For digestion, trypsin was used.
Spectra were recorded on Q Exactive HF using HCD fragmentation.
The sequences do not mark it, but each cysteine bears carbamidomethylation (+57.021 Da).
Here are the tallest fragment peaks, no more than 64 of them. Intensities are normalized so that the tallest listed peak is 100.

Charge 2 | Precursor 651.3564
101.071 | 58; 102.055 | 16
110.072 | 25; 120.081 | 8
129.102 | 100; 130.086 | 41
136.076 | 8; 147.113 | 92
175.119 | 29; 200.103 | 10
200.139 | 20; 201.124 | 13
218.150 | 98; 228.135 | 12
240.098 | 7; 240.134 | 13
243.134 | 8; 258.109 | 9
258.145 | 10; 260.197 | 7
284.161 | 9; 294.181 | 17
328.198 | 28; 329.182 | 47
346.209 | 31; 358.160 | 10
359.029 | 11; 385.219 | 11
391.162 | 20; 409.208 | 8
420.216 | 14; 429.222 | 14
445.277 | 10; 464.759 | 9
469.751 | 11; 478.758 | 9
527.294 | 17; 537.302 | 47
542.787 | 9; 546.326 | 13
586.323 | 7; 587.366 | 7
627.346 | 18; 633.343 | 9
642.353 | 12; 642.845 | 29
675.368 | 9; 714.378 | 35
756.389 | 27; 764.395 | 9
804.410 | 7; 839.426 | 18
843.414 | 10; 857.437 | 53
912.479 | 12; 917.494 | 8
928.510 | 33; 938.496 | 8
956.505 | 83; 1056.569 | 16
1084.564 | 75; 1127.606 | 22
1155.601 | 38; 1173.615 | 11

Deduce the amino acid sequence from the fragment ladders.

The precursor m/z of 651.3564 at charge 2+ translates to a neutral mass of 1300.698 Da.

The y ions, taken from the C-terminus, build up from water plus a proton (19.018):
y1 147.113: +128.095 = K
y2 218.150: +71.037 = A
y3 346.209: +128.059 = Q
y4 445.277: +99.068 = V
y5 546.326: +101.049 = T
y6 675.368: +129.042 = E
y7 804.410: +129.042 = E
y8 917.494: +113.084 = L/I
From the last y ion up to MH+: 384.21 = a gap, left open

The b series is read from the N-terminus and starts from a proton (1.007):
b? 385.219: +384.212 = a gap, left open
b? 627.346: +242.127 = a gap that fits E + L/I, or K + N (order open)
b? 756.389: +129.043 = E
b? 857.437: +101.048 = T
b? 956.505: +99.068 = V
b? 1084.564: +128.059 = Q
b? 1155.601: +71.037 = A
Mass difference, last b ion to MH+ minus H2O: 128.09 = K

Result: <384.212>LEETVQAK, incomplete where a mass is shown. Mass does not tell L from I, so L stands for either.

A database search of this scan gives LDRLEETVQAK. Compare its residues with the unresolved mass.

384.212 Da is LDR, whose residues add up to 384.212.
Its calculated mass is 1300.699 Da, and the precursor gives 1300.698.

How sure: very strong, 99%
Identified fragments: y1 147.113, y2 218.150, y3 346.209, y4 445.277, y5 546.326, y6 675.368, y7 804.410, y8 917.494, y9²⁺ 537.302, b3 385.219, b5 627.346, b6 756.389, b7 857.437, b7²⁺ 429.222, b8 956.505, b8²⁺ 478.758, b9 1084.564, b9²⁺ 542.787, b10 1155.601, y1-H2O 129.102, y1-NH3 130.086, y2-H2O 200.139, y3-H2O 328.198, y3-NH3 329.182, y9-NH3 1056.569, b7-H2O 839.426, b7-H2O²⁺ 420.216, b8-H2O 938.496, b8-H2O²⁺ 469.751, a2 201.124, a8 928.510, a10 1127.606, parent-H2O²⁺ 642.353, parent-NH3²⁺ 642.845, int(QA) 200.103, int(VQ) 228.135, int(LE) 243.134, imm Q 101.071, imm E 102.055